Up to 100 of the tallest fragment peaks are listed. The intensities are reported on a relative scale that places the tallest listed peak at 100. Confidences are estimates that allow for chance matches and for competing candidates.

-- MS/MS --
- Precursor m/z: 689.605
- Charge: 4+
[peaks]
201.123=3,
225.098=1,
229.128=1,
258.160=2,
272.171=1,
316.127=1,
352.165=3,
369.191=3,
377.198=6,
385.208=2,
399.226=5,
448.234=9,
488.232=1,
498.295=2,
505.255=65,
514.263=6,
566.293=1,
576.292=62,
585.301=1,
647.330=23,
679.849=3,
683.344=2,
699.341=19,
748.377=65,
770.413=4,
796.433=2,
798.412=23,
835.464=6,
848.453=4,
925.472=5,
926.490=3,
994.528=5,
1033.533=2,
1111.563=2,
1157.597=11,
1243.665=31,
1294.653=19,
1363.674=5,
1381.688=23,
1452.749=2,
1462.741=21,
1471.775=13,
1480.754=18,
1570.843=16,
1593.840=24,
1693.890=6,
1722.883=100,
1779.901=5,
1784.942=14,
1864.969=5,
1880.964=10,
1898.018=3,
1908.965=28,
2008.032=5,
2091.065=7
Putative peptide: RIEDANVPVYHSVIEWVTAAGAMAR
Confidence: firm, 99%
Lower-ranked matches: none
Modified residues: none
Molecular formula: C122H191N35O36S
Calculated monoisotopic mass: 2754.3912 Da
Intensity explained: 80%
Source protein: CoA-binding protein (NVIE_003120, A0A060HMT2)
Organism: Nitrososphaera viennensis
Stretches of unproven order: R1-D4, P8-V9, M23-R25
What each peak is: y_3 (377.198); y_4 (448.234); y_5 (505.255); y_6 (576.292); y_7 (647.330); y_8 (748.377); y_10 (1033.533); b_4 (514.263); b_5 (585.301); b_6 (699.341); b_7 (798.412); b_9 (994.528); b_10 (1157.597); b_11 (1294.653); b_12 (1381.688); b_13 (1480.754); b_14 (1593.840); b_15 (1722.883); b_16 (1908.965); b_17 (2008.032); y_2-NH3 (229.128); y_5-NH3 (488.232); b_12-H2O (1363.674); b_13-H2O (1462.741); b_18-H2O (2091.065); a_7 (770.413); a_16 (1880.964); int(VT) (201.123); int(HS) (225.098); int(EW) (316.127)

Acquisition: Sample source (organism): Nitrososphaera viennensis EN76. Experimental condition: strain: EN76; material: cells; treatment: copper limitation (TETA chelator); time: 13 days; extract: TRIzol protein extract. The peptides result from digestion with trypsin. MS/MS acquired on Q Exactive Plus. Where isotope peaks gave a fragment's charge, it was converted to its singly charged m/z.